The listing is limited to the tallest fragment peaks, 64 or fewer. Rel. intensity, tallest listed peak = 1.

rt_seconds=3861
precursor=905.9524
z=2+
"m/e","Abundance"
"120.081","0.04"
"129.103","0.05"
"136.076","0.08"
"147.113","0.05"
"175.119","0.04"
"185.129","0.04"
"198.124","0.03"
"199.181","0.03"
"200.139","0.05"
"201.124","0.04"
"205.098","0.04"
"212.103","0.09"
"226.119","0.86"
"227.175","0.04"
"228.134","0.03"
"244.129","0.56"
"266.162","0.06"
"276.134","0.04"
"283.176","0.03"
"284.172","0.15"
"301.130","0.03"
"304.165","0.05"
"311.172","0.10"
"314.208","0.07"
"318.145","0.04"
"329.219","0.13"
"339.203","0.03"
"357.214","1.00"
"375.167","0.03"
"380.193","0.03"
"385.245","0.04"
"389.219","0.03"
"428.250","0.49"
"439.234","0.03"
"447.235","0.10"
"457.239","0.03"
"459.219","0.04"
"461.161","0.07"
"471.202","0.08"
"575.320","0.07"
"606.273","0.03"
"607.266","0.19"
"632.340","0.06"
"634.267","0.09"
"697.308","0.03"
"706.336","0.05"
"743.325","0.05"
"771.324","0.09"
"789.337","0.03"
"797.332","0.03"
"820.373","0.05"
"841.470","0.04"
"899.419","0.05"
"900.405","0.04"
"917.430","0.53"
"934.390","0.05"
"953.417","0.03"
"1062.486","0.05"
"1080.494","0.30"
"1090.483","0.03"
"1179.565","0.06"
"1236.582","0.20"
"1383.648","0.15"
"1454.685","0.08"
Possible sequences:
1. [Carbamyl]-SLLAFGVYPNVC[Carbamidomethyl]YHK (0.99)
Mods: carbamylation on the N-terminus and carbamidomethylation on C12 | Elemental formula: C84H123N21O22S | Theoretical neutral mass: 1809.8872 Da | Precursor error: +1.7 ppm | Protein: ATP-dependent RNA helicase A (DHX9, Q08211) | Protein positions: 993-1007 | Protein's organism: Homo sapiens
Fragment matches: b3 357.214 | b2-H2O 226.119 | b2 244.129 | y7 917.430 | b4 428.250 | y8 1080.494 | y10 1236.582 | y4 607.266 | y11 1383.648 | y2 284.172 | a3 329.219 | y3 447.235 | internal PNV 311.172 | internal PN 212.103 | internal PNVC[Carbamidomethyl]YH 771.324 | internal PNVC[Carbamidomethyl]Y 634.267 | internal PNVC[Carbamidomethyl] 471.202 | Imm-Y 136.076 | y12 1454.685 | b5 575.320 | internal C[Carbamidomethyl]YH 461.161 | y2-H2O 266.162 | b6 632.340 | y9 1179.565 | y5 706.336 | internal FGV 304.165 | y6 820.373 | y1-H2O 129.103 | y1 147.113 | y7-NH3 900.405 | internal LL 227.175 | y7++ 459.219 | Imm-F 120.081 | internal AFG 276.134 | internal LA 185.129 | internal FG 205.098 | internal YH 301.130 | internal LAFG 389.219 | internal LL-CO 199.181 | b3-H2O 339.203 | internal YPN 375.167

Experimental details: Organism(s): Homo sapiens. Fragmentation type: HCD.